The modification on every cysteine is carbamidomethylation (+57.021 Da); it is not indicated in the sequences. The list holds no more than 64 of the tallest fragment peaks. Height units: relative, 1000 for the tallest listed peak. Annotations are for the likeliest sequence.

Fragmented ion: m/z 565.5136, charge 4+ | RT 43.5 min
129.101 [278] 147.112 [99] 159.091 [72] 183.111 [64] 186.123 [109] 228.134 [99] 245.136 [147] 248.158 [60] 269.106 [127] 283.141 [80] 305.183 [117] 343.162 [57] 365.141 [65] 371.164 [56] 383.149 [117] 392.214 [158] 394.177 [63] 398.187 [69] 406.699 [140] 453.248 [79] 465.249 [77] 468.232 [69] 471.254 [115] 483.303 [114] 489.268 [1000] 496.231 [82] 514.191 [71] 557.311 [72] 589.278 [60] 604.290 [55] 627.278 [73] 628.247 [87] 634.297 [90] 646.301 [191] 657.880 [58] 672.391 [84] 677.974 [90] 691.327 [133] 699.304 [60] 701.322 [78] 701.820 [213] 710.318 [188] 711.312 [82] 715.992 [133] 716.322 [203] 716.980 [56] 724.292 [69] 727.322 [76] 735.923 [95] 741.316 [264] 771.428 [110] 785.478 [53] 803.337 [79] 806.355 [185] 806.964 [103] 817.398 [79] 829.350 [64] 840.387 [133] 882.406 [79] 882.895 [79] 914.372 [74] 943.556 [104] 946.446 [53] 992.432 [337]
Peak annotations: y(1) +K = 147.11; y(2) +T = 248.16; y(3) +G = 305.18; y(4) +S = 392.21; y(5) +P = 489.27; y(5)^2 = 245.14; y(6) +D = 604.29; y(7) +S = 691.33; y(8) +D = 806.36; y(9) +W = 992.43; y(11)^2 +GK = 589.28; y(12)^2 +N = 646.30; y(16)^2 = 882.41; y(18)^3 +MH = 677.97; y(19)^3 +N = 715.99; b(2) +LN = 228.13; b(4) +MH = 496.23; b(5) +M = 627.28; b(6) +N = 741.32; b(6)^2 = 371.16; b(7) +V = 840.39; b(11)^2 = 634.30; y(1)-H2O = 129.10; y(5)-H2O = 471.25; y(13)-H2O^2 = 701.32; y(13)-NH3^2 = 701.82; b(6)-NH3 = 724.29; int. GK = 186.12; int. MH = 269.11; int. PSGT = 343.16; int. NMH = 383.15; int. NMHM = 514.19; imm W = 159.09; y(19)^3+i = 716.32
Best candidate: LNMHMNVQNGKWDSDPSGTK (almost certain)
Elemental formula: C94H147N29O32S2; Precursor mass error: +2.0 ppm; Explained intensity: 68%; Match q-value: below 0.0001; Taxon: Homo sapiens

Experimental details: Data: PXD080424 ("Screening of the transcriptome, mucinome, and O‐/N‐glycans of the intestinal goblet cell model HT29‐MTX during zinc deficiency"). The sample originates from Homo sapiens. Protein digestion was performed with trypsin. MS/MS on Orbitrap Eclipse, fragmentation by HCD.